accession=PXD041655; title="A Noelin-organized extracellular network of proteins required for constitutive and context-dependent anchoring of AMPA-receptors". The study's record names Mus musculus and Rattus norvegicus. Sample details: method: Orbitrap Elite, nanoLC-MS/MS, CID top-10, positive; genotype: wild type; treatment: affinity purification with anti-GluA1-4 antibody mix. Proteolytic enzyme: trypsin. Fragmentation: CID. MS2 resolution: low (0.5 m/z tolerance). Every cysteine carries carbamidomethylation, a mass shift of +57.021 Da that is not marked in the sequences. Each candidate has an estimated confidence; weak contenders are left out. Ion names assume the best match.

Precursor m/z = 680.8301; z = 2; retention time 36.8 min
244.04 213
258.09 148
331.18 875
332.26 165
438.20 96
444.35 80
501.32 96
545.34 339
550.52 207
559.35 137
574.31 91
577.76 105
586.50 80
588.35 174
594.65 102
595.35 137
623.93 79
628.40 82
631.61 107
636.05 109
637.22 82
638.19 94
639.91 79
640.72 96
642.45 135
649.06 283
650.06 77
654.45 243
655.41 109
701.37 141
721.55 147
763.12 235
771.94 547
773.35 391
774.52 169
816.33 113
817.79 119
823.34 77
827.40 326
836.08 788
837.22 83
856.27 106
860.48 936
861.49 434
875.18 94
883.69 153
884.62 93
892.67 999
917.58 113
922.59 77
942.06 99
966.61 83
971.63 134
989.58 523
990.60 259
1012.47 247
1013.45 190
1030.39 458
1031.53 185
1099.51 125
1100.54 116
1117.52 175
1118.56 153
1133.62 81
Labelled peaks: 860.48 (y8), 331.18 (y3), 989.58 (y9), 1030.39 (b10), 861.49 (y8 13C), 773.35 (y7), 545.34 (y5), 990.60 (y9 13C), 1012.47 (b10-H2O), 244.04 (b3), 1031.53 (b10 13C), 1117.52 (y10 or b11), 588.35 (b6), 774.52 (y7 13C), 701.37 (b7), 559.35 (y10(2+)), 1099.51 (b11-H2O or y10-H2O), 816.33 (b8), 501.32 (b5), 444.35 (y4)
Match: (+27.99)-GSAQESLDTISPK
Estimated confidence: 0.70
Could also be: GS(+27.99)AQESLDTISPK (0.20)
Species: Mus musculus